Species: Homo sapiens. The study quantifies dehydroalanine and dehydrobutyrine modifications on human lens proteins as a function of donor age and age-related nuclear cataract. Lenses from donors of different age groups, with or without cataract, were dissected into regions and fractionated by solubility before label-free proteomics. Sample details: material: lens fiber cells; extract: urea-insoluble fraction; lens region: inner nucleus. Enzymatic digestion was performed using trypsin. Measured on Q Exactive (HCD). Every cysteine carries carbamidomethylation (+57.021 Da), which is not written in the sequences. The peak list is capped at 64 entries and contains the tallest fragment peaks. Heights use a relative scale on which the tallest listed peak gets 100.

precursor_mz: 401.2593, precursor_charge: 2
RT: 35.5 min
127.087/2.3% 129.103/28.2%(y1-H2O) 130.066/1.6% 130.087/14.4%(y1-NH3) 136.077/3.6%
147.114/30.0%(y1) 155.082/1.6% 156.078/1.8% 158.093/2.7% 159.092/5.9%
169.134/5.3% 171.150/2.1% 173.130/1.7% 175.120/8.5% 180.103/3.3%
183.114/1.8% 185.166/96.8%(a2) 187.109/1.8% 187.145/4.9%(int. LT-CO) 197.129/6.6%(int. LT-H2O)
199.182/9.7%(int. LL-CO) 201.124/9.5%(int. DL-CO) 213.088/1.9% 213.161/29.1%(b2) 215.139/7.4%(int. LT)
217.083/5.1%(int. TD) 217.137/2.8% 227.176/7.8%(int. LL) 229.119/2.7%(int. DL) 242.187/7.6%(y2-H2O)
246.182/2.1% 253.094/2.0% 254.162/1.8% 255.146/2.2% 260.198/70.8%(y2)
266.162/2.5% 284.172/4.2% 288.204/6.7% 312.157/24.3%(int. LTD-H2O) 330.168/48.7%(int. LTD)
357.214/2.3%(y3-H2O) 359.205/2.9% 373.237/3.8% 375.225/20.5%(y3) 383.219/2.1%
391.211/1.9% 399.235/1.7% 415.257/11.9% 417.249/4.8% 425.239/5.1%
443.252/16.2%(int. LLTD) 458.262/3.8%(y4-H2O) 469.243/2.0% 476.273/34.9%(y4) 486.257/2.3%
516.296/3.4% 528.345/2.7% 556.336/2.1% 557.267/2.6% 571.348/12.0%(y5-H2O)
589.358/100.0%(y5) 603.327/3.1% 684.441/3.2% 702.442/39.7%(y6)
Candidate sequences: {"VLLTDLK": "99%"}
Molecular formula: C37H68N8O11 | Theoretical neutral mass: 800.5008 Da | Cleavages seen: 6 of 6 | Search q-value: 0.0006 | Source protein: Aldehyde dehydrogenase 1A1 (ALDH1A1, P00352) | Location: 11-17 | Cleavage: one end was not made by the enzyme